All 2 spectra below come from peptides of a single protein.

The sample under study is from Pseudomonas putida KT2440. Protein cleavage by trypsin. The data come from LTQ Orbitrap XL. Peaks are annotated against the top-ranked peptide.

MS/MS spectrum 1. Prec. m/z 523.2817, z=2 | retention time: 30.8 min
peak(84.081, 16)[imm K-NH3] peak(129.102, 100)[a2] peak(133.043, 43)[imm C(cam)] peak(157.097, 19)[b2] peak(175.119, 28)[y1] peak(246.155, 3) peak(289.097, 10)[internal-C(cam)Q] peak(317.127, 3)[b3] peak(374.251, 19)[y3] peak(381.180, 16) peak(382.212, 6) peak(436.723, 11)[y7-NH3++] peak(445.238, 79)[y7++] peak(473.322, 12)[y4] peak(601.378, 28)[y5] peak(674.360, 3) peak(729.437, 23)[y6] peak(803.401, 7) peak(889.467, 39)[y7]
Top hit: GVC(cam)QQVAKR (99%)

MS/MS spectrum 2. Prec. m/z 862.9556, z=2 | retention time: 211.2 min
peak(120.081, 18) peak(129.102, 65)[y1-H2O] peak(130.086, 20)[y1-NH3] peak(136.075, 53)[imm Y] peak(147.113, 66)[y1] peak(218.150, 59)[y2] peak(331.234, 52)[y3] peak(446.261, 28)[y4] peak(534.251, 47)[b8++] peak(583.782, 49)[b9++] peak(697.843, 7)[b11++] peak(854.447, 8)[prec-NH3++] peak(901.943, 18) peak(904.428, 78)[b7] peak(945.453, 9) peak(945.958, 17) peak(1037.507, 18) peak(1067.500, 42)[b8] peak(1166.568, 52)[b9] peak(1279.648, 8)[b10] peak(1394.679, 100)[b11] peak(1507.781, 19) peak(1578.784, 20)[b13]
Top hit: RC(cam)PYVIDYVIDLAK (99%)

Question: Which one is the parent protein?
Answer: Bifunctional protein PutA (putA, Q88D80).

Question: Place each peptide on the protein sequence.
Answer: RCPYVIDYVIDLAK (407-420), GVCQQVAKR (1264-1272).

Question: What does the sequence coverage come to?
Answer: 23 of its 1317 residues (2%).